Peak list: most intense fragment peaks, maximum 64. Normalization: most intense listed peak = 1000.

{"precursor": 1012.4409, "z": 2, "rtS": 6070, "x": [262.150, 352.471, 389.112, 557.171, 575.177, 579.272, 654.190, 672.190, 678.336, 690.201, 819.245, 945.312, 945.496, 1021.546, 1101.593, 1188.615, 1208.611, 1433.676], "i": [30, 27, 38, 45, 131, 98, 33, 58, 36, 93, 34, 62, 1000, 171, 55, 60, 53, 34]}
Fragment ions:
| m/z | ion |
|---|---|
| 262.150 | y(2) |
| 579.272 | y(5) |
| 678.336 | y(6) |
| 945.496 | y(9) |
| 1101.593 | y(11) |
| 1188.615 | y(12) |
Possible identities:
* C(cam)TGSGEDESGVPGLVTSESR, high, 90%
Modified residues: carbamidomethylation on C1
Monoisotopic mass: 2022.8800 Da
Share of listed intensity explained: 62%
Bonds covered: 6 of 19
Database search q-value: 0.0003
Precursor neutral mass: 2022.867 Da
Residues whose order the peaks leave open: C1-E8, G10-V11, P12-L14, T16-E18, S19-R20

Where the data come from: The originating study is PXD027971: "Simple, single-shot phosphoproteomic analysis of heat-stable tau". The study's record names Macaca mulatta and Rattus norvegicus. Sample conditions: material: dorsolateral prefrontal cortex; time: 19.5 years of age; age group: aged, low tau phosphorylation; extract: heat-stable fraction, total lysate (unenriched). Protease: trypsin. Acquisition was done on Q Exactive.